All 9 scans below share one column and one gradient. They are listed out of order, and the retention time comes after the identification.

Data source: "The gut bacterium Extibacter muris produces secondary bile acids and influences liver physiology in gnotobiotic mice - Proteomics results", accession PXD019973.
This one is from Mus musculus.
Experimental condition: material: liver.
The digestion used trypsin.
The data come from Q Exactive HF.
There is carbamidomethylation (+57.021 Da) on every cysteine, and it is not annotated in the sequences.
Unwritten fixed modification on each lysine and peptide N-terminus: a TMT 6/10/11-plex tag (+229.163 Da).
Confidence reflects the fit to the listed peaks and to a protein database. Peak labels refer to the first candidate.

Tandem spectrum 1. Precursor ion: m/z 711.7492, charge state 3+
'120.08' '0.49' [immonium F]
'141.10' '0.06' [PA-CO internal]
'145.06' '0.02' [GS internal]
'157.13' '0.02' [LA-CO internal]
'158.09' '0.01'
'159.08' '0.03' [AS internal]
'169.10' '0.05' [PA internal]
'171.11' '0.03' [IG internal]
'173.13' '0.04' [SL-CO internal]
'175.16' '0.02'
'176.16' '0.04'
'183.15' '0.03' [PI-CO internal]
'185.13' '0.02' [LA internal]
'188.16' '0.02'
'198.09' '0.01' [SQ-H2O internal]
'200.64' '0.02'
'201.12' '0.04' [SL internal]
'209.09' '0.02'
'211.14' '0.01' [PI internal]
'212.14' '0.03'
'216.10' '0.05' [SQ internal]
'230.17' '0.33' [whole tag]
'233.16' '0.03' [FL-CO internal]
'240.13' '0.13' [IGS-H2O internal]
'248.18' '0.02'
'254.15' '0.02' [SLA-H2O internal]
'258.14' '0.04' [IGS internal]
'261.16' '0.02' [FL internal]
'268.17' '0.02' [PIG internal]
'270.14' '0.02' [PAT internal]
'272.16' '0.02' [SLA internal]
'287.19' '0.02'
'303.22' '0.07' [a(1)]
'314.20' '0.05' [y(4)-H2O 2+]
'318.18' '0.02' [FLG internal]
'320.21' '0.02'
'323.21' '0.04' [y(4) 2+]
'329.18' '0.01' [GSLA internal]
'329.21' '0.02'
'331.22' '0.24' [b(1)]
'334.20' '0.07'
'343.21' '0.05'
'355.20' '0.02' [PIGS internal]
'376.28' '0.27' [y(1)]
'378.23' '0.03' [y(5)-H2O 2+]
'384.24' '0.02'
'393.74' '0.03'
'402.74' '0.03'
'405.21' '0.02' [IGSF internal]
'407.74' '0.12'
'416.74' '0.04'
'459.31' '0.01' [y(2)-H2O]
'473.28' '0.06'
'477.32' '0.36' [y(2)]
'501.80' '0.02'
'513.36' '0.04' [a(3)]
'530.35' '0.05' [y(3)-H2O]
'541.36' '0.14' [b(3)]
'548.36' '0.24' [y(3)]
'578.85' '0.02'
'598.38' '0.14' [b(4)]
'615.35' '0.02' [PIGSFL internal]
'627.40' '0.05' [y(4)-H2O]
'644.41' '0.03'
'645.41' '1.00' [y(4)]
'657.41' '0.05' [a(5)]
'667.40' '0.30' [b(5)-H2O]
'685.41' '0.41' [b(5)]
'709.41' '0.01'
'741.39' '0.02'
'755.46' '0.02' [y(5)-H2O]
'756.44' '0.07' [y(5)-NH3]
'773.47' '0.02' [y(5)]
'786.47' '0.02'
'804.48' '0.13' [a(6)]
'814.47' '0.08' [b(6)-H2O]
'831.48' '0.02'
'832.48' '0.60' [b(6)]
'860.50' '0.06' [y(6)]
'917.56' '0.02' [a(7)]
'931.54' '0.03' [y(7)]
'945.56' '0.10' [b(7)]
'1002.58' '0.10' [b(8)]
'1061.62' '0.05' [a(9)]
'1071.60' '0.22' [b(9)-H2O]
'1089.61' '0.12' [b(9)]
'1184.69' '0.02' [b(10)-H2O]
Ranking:
  TPIGSFLGSLASQPATK - 99%
Retention time: 96.4 min

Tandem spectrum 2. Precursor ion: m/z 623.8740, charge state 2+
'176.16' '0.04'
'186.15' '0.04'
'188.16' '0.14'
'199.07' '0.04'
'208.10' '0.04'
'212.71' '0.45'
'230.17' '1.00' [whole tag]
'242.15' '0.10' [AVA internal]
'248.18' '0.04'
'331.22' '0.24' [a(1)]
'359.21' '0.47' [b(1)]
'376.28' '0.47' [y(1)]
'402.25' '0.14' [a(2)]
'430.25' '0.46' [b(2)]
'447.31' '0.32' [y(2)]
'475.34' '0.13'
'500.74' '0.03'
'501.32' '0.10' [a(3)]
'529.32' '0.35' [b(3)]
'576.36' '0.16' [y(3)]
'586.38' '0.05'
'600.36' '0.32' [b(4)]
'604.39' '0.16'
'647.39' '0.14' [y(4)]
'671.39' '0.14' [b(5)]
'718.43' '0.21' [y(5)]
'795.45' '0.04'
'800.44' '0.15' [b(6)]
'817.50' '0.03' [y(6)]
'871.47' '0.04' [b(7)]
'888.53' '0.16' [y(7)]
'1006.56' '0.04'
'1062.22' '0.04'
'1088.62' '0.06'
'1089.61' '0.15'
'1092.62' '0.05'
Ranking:
  EAVAAEAK - 99%
Retention time: 38.7 min

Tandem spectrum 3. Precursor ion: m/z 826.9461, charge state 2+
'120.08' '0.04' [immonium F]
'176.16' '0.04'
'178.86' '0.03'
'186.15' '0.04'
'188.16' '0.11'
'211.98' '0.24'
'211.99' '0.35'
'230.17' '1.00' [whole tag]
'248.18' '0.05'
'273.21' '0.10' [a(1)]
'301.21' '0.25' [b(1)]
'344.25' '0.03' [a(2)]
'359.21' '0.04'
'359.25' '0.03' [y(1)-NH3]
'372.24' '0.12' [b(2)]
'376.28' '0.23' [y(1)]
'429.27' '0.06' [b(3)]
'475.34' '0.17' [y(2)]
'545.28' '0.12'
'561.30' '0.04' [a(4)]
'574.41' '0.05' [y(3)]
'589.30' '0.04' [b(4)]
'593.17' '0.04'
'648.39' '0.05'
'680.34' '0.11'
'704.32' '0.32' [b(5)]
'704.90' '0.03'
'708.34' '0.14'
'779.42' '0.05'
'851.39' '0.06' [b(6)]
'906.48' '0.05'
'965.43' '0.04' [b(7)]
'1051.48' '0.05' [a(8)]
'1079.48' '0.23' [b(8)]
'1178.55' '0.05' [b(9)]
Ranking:
  AAGCDFNNVVK - 99%
Retention time: 57.5 min

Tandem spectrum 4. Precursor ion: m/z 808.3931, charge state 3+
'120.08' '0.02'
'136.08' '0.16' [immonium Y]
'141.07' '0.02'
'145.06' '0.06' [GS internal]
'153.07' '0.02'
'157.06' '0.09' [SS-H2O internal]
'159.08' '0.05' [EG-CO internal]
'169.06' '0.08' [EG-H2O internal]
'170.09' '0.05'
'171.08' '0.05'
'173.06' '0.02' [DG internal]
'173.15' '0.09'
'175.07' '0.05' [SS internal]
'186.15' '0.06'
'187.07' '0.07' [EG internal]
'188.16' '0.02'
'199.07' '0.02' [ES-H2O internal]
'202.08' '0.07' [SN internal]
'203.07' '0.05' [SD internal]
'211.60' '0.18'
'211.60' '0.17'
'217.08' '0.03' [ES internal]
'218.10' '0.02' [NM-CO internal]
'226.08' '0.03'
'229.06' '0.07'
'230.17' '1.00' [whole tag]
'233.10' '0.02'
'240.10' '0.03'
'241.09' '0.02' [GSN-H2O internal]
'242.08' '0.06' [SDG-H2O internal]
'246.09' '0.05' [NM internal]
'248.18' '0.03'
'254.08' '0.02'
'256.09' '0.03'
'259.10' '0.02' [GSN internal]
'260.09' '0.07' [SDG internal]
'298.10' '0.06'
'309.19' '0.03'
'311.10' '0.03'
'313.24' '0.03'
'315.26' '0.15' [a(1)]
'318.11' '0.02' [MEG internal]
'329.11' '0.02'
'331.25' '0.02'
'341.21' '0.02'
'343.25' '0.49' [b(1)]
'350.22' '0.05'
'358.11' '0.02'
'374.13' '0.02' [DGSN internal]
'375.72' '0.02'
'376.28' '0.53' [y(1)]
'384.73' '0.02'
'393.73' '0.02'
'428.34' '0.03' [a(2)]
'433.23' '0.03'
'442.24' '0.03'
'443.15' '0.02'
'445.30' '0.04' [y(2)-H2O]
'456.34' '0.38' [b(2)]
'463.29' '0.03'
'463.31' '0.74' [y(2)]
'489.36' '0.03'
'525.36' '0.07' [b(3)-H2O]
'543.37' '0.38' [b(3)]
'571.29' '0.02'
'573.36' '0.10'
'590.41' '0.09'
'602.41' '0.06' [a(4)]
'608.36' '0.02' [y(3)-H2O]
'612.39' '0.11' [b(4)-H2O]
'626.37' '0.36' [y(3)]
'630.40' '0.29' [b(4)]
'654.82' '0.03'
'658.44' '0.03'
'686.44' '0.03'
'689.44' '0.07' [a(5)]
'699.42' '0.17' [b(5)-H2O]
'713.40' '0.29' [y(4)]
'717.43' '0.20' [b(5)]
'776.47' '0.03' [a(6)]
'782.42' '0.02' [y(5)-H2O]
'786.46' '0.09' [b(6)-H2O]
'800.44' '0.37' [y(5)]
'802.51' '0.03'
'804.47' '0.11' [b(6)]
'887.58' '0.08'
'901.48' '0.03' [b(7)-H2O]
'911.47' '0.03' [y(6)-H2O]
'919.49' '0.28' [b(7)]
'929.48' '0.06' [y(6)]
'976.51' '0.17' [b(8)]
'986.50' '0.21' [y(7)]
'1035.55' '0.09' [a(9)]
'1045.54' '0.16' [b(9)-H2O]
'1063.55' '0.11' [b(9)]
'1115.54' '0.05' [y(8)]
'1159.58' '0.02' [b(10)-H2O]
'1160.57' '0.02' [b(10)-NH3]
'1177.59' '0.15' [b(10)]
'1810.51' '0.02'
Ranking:
  IISSSSDGSNMEGESSYSK - 99%
Retention time: 61.1 min

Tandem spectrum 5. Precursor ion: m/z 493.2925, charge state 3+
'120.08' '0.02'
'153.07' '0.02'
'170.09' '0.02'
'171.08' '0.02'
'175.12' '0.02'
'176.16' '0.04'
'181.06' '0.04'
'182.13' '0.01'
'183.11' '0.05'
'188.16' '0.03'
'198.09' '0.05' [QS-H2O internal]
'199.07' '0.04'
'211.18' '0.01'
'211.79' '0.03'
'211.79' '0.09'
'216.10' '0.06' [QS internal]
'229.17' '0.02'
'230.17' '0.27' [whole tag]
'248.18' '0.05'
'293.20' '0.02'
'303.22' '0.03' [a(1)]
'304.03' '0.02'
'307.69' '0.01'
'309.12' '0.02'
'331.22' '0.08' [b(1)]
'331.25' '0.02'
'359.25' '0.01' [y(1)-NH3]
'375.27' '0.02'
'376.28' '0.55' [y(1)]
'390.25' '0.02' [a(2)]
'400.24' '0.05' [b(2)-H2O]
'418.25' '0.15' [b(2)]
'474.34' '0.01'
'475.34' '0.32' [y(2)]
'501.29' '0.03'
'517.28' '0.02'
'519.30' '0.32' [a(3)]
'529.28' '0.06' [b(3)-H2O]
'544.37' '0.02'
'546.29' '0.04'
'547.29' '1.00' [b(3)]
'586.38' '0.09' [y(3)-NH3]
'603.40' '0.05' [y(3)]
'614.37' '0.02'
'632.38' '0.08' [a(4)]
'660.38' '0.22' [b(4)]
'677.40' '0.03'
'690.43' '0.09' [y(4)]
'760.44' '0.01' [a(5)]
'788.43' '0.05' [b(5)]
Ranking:
  TSEIQSQVK - 99%
Retention time: 45.1 min

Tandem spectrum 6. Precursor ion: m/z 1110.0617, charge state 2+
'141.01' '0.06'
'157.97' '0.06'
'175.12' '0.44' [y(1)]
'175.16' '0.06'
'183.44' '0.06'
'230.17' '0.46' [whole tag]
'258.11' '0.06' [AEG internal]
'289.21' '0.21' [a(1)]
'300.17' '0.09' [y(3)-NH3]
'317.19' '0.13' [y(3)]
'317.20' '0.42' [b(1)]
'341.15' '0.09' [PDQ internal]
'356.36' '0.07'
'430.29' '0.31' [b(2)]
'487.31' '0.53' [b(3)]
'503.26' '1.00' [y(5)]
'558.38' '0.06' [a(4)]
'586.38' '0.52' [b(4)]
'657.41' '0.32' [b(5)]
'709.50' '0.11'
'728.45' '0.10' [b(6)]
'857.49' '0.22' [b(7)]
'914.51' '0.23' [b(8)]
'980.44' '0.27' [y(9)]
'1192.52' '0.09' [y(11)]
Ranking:
  SLGVAAEGLPDQYADGEAAR - 99%
Retention time: 72.3 min

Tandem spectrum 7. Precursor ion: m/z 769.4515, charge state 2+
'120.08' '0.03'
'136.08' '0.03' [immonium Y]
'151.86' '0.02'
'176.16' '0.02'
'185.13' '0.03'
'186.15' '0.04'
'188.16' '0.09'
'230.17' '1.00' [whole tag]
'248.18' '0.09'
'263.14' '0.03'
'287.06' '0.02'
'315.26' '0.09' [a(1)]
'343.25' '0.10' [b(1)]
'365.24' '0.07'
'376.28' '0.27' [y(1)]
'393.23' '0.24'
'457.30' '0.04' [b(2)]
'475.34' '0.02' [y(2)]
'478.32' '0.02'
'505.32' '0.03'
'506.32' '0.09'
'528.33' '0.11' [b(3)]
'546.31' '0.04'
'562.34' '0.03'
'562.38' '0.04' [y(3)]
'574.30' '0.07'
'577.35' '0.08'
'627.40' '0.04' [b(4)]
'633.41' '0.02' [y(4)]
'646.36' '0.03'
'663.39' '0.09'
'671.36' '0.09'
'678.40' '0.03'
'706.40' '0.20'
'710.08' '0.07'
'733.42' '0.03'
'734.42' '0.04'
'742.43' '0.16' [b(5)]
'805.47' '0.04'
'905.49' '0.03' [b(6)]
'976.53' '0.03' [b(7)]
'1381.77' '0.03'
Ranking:
  INAVDYASVK - 99%
Retention time: 66.8 min

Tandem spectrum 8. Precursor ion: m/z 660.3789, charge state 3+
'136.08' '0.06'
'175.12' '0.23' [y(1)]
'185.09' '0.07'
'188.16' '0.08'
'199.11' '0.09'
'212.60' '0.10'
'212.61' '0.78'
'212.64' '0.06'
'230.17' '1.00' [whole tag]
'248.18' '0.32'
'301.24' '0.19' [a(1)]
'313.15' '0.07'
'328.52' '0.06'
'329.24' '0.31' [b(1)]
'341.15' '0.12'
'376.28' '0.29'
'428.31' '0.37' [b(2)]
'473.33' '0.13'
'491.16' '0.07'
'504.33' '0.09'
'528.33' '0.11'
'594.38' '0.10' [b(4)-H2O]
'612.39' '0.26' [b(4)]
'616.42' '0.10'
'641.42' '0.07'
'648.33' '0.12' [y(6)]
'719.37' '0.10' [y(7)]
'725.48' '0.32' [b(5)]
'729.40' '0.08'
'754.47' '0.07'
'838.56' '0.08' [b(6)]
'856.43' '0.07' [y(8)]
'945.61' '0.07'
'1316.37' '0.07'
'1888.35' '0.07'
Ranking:
  VVPSLLVADHAESSAVR - 99%
Retention time: 69.4 min

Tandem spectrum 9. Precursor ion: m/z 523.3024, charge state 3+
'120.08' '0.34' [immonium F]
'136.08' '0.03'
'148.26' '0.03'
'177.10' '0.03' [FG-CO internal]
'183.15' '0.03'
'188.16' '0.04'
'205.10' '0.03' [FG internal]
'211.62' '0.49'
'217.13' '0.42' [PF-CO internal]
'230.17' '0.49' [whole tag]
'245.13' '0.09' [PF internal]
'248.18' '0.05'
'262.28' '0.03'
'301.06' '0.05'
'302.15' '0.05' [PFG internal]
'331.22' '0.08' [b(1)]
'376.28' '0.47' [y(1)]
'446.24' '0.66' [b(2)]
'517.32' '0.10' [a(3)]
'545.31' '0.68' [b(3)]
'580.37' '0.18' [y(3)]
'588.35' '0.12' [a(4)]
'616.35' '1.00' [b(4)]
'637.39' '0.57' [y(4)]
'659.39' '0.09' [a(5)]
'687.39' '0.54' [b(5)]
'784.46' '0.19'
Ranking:
  TDVAAPFGGFK - 99%
Retention time: 77.3 min